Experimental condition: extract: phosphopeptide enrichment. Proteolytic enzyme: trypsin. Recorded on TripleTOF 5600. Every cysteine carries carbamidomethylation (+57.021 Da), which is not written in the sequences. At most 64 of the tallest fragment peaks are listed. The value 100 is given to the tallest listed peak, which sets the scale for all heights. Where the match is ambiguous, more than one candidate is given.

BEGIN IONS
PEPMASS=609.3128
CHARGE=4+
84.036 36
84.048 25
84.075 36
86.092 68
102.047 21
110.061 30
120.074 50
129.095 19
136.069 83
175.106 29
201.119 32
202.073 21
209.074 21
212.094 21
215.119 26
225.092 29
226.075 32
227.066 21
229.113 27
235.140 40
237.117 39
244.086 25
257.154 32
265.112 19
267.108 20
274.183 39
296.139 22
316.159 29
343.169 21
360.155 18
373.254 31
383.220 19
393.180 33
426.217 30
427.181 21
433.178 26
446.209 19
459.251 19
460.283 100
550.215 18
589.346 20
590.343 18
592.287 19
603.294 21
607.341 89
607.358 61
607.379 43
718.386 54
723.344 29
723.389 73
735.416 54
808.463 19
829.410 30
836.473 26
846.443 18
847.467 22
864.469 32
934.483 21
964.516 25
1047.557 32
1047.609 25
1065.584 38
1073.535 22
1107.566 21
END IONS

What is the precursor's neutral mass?
Subtract 1.00728 from the m/z and multiply the result by 4: 2433.222 Da.

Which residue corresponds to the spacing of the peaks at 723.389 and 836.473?
For a gap of 113.084, the match is leucine or isoleucine (L/I), with residue mass 113.084.

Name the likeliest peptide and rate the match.
LSNISHAIQTYVENEQFSVVR
Estimated confidence: confident

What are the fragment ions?
274.183 y2; 373.254 y3; 460.283 y4; 607.358 y5; 735.416 y6; 864.469 y7; 723.389 b7; 836.473 b8; 964.516 b9; 1065.584 b10; 589.346 y5-H2O; 718.386 y6-NH3; 846.443 y7-H2O; 1047.557 b10-H2O; 296.139 internal SHA; 393.180 internal QTY